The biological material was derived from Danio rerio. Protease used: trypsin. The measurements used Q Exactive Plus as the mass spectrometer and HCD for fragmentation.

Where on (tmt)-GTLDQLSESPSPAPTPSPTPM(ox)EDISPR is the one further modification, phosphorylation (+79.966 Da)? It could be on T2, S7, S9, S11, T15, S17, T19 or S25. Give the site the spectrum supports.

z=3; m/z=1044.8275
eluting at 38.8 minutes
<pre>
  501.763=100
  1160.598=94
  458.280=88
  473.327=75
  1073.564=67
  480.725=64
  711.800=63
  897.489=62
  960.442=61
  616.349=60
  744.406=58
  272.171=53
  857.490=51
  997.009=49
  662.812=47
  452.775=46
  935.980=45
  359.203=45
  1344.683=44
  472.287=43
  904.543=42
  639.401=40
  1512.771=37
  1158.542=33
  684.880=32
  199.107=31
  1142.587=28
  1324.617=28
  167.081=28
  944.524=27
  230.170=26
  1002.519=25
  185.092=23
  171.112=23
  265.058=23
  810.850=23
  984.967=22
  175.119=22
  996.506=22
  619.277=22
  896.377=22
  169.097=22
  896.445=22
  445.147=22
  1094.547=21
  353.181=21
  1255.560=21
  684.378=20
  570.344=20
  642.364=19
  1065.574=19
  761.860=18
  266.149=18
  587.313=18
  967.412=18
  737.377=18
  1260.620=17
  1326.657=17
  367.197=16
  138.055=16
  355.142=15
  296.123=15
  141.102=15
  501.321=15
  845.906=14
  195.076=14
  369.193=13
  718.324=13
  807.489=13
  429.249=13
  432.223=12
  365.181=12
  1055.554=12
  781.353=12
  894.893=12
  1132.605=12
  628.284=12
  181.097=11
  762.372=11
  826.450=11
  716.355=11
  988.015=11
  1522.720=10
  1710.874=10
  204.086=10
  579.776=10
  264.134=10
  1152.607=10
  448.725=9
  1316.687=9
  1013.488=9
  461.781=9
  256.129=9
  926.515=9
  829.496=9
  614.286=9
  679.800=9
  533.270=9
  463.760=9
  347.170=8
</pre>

The peptide is (tmt)-GTLDQLSESPSPAPTPS(ph)PTPM(ox)EDISPR; the site is S17. Evidence: y12^2 at 711.800 and b15 at 1710.874. Fits S17. Does not fit T15. Ion evidence (y10^2 at 579.776 and y10 at 1158.542) fits S17, not T19. There is a fit between y12^2 at 711.800, b11 at 1344.683 and b13 at 1512.771 and S17, and none between y12^2 at 711.800, b11 at 1344.683 and b13 at 1512.771 and S11.

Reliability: almost certain
Fragment annotation: 175.12 = y1; 272.17 = y2; 359.20 = y3; 472.29 = y4; 587.31 = y5; 716.36 = y6; 960.44 = y8; 480.73 = y8^2; 1158.54 = y10; 579.78 = y10^2; 711.80 = y12^2; 810.85 = y14^2; 894.89 = y16^2; 501.32 = b3; 616.35 = b4; 744.41 = b5; 857.49 = b6; 944.52 = b7; 1073.56 = b8; 1160.60 = b9; 1344.68 = b11; 1512.77 = b13; 1710.87 = b15; 896.45 = y8-CH4SO; 448.73 = y8-CH4SO^2; 1094.55 = y10-CH4SO; 614.29 = y11-H3PO4^2; 1324.62 = y12-H3PO4; 662.81 = y12-H3PO4^2; 679.80 = y12-CH4SO^2; 1522.72 = y14-H3PO4; 761.86 = y14-H3PO4^2; 845.91 = y16-H3PO4^2; 926.52 = b7-H2O; 1055.55 = b8-H2O; 1142.59 = b9-H2O; 473.33 = a3; 829.50 = a6; 1132.61 = a9; 1316.69 = a11; 141.10 = int. PA-CO; 167.08 = int. SP-H2O; 169.10 = int. PA; 171.11 = int. PT-CO; 181.10 = int. PT-H2O; 185.09 = int. SP; 199.11 = int. PT; 256.13 = int. SPA; 265.06 = int. PS(ph); 266.15 = int. PAP; 353.18 = int. PSPA; 367.20 = int. PAPT; 230.17 = tag ion